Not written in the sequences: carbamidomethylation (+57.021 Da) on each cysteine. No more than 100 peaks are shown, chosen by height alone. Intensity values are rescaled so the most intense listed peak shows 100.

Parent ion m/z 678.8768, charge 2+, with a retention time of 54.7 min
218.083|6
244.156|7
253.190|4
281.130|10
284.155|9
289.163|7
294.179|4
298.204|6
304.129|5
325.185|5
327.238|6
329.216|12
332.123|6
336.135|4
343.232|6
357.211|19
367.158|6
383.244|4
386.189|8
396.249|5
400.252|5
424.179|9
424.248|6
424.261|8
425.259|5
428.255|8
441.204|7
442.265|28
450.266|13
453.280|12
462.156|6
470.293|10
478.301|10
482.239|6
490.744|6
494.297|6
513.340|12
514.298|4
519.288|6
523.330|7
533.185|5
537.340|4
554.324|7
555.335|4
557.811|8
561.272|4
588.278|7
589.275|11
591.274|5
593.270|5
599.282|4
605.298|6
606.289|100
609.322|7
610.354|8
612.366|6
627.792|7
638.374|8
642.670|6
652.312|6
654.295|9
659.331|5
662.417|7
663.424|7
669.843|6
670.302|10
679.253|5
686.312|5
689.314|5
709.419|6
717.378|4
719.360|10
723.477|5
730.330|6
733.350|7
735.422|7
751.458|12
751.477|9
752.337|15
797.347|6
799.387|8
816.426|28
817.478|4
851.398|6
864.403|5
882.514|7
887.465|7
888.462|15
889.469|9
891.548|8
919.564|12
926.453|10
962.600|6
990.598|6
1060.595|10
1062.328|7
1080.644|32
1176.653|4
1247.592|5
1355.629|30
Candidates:
  VSGLLAPIPAASNF, 0.99
Calculated mass: 1355.7449 Da | Protein match: Long-chain fatty acid transport protein (CCNA_02179, A0A0H3CA13) | Measured neutral mass: 1355.739 Da | Residues the ladder does not order: V1-L4, P9-A10, S12-F14
Peak annotations: 329.216 a4; 357.211 b4; 367.158 y3; 470.293 b5; 523.330 b6-H2O; 588.278 y6-H2O; 606.289 y6; 719.360 y7; 723.477 a8; 751.477 b8; 799.387 y8-NH3; 816.426 y8; 887.465 y9; 919.564 b10; 962.600 a11; 990.598 b11

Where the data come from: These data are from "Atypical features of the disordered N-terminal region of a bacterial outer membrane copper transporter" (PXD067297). The specimen is from Caulobacter vibrioides NA1000. The enzyme used for digestion was trypsin. Acquisition was done on timsTOF Pro.